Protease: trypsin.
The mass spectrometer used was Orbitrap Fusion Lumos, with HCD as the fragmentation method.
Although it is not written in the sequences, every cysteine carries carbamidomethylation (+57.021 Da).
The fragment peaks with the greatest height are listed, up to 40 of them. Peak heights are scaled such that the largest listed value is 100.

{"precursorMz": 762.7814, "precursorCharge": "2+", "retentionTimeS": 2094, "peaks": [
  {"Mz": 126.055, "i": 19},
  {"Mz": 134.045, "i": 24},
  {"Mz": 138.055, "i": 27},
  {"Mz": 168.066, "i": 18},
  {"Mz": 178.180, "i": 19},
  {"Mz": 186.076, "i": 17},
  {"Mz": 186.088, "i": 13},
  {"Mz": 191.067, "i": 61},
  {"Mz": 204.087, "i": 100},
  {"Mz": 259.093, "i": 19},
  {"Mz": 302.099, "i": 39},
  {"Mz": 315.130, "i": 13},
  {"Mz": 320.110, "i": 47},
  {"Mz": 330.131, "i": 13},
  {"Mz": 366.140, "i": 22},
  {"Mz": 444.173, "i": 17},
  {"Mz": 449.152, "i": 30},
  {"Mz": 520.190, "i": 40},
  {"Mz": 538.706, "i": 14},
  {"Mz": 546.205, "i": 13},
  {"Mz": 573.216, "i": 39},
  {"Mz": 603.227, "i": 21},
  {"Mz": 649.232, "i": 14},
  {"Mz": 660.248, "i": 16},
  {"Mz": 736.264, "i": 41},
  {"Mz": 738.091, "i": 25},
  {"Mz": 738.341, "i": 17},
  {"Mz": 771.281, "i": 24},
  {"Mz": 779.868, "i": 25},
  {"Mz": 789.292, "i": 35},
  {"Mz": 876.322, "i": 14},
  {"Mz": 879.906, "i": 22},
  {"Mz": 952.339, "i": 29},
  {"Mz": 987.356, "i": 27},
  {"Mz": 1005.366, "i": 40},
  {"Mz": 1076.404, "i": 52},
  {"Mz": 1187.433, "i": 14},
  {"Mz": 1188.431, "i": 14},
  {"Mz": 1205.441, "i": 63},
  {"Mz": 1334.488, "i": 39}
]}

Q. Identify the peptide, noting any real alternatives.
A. NAEEESESEAEEGD (prob. 0.99)

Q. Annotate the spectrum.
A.
y(1): 134.045
b(2): 186.088
y(2): 191.067
int EE: 259.093
y(3)-H2O: 302.099
b(3): 315.130
y(3): 320.110
int AEE: 330.131
b(4): 444.173
y(4): 449.152
y(5): 520.190
b(5): 573.216
y(6): 649.232
b(6): 660.248
y(7): 736.264
b(7)-H2O: 771.281
b(7): 789.292
b(8): 876.322
y(9): 952.339
b(9)-H2O: 987.356
b(9): 1005.366
b(10): 1076.404
b(11)-H2O: 1187.433
b(11)-H2O isotope: 1188.431
b(11): 1205.441
b(12): 1334.488

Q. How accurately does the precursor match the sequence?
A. The theoretical m/z is 762.7764, which gives an error of +6.5 ppm.

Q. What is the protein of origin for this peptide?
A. eIF5-mimic protein 2 (BZW1, Q5ZLT7, Gallus gallus), residues 405 to 418 (other genes whose proteins hold it: 2).

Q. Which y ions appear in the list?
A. y1, y2, y3, y4, y5, y6, y7 and y9.